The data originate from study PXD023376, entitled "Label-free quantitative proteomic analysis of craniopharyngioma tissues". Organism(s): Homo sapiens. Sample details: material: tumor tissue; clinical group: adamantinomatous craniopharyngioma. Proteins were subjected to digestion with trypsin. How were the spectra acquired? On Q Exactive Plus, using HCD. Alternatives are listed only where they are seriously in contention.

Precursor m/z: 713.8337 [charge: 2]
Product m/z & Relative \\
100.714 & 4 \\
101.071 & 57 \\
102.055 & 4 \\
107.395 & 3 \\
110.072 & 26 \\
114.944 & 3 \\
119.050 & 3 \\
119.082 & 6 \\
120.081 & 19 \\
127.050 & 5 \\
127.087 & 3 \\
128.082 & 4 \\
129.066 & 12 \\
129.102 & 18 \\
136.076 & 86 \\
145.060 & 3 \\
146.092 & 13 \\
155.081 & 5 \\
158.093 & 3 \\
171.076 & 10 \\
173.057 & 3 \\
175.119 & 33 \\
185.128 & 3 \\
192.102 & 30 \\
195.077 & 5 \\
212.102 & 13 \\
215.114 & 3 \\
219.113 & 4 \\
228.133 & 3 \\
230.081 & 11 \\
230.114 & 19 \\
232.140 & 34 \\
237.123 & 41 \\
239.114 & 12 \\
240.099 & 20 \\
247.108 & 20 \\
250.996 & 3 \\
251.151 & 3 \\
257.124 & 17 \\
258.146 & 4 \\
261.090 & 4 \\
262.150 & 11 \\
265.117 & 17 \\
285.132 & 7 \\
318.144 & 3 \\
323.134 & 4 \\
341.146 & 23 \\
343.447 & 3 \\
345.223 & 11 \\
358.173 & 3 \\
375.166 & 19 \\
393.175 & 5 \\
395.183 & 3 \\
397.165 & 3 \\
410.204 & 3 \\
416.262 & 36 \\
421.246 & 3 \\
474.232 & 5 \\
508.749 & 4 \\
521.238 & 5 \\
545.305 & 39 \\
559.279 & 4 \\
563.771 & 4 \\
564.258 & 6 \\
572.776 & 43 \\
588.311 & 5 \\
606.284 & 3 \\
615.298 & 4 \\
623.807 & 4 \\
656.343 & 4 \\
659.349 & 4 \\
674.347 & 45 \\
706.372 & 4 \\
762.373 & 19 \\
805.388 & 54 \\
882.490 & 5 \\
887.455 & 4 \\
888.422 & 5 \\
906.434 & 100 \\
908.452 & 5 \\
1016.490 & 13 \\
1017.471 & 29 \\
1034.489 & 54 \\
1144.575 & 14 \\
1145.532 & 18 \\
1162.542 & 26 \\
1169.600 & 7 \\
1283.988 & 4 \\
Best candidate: YTQQTMEEALGR (confident, 99%)
Intensity explained: 69%
Cleavages seen: 10 of 11
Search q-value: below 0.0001
Organism: Homo sapiens
Measured neutral mass: 1425.653 Da
Order taken from the database: Y1-T2
Labelled peaks: 175.119: y1, 232.140: y2, 345.223: y3, 416.262: y4, 545.305: y5, 674.347: y6, 805.388: y7, 906.434: y8, 1034.489: y9, 1162.542: y10, 265.117: b2, 393.175: b3, 521.238: b4, 158.093: y1-NH3, 215.114: y2-NH3, 656.343: y6-H2O, 888.422: y8-H2O, 1016.490: y9-H2O, 1017.471: y9-NH3, 508.749: y9-H2O(2+), 1145.532: y10-NH3, 572.776: y10-H2O(2+), 247.108: b2-H2O, 375.166: b3-H2O, 237.123: a2, 185.128: internal AL, 212.102: internal TQ-H2O, 230.114: internal TQ, 257.124: internal QQ, 261.090: internal ME, 358.173: internal TQQ, 101.071: imm Q, 102.055: imm E, 136.076: imm Y